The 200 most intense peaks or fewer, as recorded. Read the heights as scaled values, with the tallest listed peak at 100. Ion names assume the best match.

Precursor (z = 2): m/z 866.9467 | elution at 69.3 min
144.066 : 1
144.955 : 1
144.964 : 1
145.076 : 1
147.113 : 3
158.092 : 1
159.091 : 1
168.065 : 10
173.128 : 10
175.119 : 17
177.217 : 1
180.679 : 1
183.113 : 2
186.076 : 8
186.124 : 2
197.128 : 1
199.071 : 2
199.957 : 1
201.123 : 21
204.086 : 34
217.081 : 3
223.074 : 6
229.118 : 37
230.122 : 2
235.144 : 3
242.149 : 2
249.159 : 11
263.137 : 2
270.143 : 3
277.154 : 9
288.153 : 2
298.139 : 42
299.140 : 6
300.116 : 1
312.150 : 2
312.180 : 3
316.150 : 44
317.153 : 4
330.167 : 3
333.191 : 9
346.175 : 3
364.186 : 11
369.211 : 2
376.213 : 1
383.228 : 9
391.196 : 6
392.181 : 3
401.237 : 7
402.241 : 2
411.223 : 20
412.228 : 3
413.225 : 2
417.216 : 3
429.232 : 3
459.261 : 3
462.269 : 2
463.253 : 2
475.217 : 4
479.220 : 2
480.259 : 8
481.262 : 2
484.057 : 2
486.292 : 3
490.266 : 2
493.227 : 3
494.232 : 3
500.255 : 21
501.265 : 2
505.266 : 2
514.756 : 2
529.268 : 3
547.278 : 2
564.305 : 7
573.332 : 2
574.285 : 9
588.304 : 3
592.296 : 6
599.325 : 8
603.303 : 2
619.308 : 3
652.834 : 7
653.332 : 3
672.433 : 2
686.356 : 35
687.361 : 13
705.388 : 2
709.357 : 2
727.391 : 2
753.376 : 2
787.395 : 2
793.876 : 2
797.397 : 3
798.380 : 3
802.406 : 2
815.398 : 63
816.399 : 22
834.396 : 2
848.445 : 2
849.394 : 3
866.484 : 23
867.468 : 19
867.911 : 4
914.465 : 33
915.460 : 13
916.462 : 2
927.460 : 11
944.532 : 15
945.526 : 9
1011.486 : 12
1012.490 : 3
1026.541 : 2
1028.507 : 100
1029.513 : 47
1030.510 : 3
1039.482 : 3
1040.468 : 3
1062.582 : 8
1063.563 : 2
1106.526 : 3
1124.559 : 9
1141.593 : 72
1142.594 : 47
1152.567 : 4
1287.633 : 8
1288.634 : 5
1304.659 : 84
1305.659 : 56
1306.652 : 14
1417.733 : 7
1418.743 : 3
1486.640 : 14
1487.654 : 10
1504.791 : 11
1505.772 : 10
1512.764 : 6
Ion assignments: y1 = 175.119; y2 = 312.180; y3 = 413.225; y4 = 500.255; y5 = 599.325; y6 = 686.356; y7 = 815.398; y8 = 914.465; y9 = 1028.507; y9^2 = 514.756; y10 = 1141.593; y11 = 1304.659; y11^2 = 652.834; y12 = 1417.733; b2 = 229.118; b3 = 316.150; b4 = 429.232; b5 = 592.296; b6 = 705.388; y1-NH3 = 158.092; y7-H2O = 797.397; y7-NH3 = 798.380; y9-NH3 = 1011.486; y10-NH3 = 1124.559; y11-NH3 = 1287.633; b3-H2O = 298.139; b4-H2O = 411.223; b5-H2O = 574.285; b7-NH3 = 802.406; a2 = 201.123; a3 = 288.153; a4 = 401.237; a5 = 564.305; internal ES-H2O = 199.071; internal ES = 217.081; internal IY-CO = 249.159; internal IY = 277.154; internal ESI = 330.167; internal SIY-H2O = 346.175; internal SIY = 364.186; internal YLN = 391.196; internal YLNV = 490.266; internal ESIY = 493.227; b2 iso1 = 230.122; b3-H2O iso1 = 299.140; b3 iso1 = 317.153; a4 iso1 = 402.241; b4-H2O iso1 = 412.228; y11^2 iso1 = 653.332; y6 iso1 = 687.361; y7 iso1 = 816.399; y9-NH3 iso1 = 1012.490; y9 iso1 = 1029.513; y9 iso2 = 1030.510; y10 iso1 = 1142.594; y11-NH3 iso1 = 1288.634; y11 iso1 = 1305.659; y11 iso2 = 1306.652; y12 iso1 = 1418.743
Ranked matches: {"VESIYLNVESVSTHR": 0.99}
Elemental formula: C75H121N21O26
Precursor mass error: -0.2 ppm
Share of listed intensity explained: 73%
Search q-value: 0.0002
Species: Rattus norvegicus

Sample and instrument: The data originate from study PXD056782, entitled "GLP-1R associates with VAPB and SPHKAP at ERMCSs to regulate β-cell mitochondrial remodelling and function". Sample source (organism): Rattus norvegicus. The study asks how the activated GLP-1 receptor in pancreatic beta cells links to mitochondrial remodelling. Anti-FLAG co-immunoprecipitates from rat INS-1 832/3 cells stably expressing SNAP/FLAG-tagged human GLP-1R were analysed by label-free LC-MS/MS to define receptor interactors under vehicle versus brief agonist stimulation. The peptides come from proteins digested with trypsin. Instrument = Q Exactive; fragmentation = HCD.